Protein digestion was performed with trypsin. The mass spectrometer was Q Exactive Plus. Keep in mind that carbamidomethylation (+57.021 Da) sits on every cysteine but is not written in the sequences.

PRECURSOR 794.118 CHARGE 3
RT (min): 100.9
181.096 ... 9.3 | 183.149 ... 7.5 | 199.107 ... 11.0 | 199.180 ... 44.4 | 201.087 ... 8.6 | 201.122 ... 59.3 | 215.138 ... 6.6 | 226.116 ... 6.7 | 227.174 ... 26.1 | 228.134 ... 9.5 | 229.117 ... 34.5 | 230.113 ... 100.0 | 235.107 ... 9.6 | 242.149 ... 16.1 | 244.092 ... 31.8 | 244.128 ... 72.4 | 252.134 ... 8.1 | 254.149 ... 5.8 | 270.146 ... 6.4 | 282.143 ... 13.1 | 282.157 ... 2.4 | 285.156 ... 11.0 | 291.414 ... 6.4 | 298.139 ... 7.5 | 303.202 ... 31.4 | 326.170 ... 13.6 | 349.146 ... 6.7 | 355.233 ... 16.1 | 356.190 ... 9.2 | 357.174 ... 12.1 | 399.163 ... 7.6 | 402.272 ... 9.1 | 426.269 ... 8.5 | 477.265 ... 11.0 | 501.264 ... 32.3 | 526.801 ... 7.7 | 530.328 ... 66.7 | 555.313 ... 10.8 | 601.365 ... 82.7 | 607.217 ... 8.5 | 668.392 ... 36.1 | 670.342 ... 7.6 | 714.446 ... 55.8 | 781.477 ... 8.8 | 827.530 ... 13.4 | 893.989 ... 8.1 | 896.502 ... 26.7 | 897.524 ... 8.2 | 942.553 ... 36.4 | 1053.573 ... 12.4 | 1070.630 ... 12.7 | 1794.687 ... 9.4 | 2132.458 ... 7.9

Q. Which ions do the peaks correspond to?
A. [(199.180, "a2+"), (201.087, "internal AE"), (201.122, "internal LD-CO"), (227.174, "b2+"), (228.134, "internal VQ"), (229.117, "internal LD"), (242.149, "internal IAG"), (244.092, "internal QD"), (285.156, "internal GAVG"), (303.202, "y3+"), (355.233, "b4+"), (357.174, "internal QDL"), (402.272, "y4+"), (526.801, "y11-H2O++"), (530.328, "y6+"), (601.365, "y7+"), (668.392, "b7+"), (714.446, "y8+"), (781.477, "b8+"), (827.530, "y9+"), (896.502, "b9+"), (942.553, "y10+"), (1053.573, "y11-NH3+"), (1070.630, "y11+")]

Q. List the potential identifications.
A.
* IIAGLAELDLDSVQDLIAGAVGVK (99%)

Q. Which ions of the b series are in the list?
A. b2, b4, b7, b8 and b9.

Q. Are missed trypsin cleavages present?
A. There are none.

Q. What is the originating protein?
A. Regulator of chromosome condensation (PHATRDRAFT_50520, B7GED0), residues 634 to 657.

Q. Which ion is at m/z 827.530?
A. m/z 827.530, ion y9+, the last 9 residues (LIAGAVGVK), charge 1+.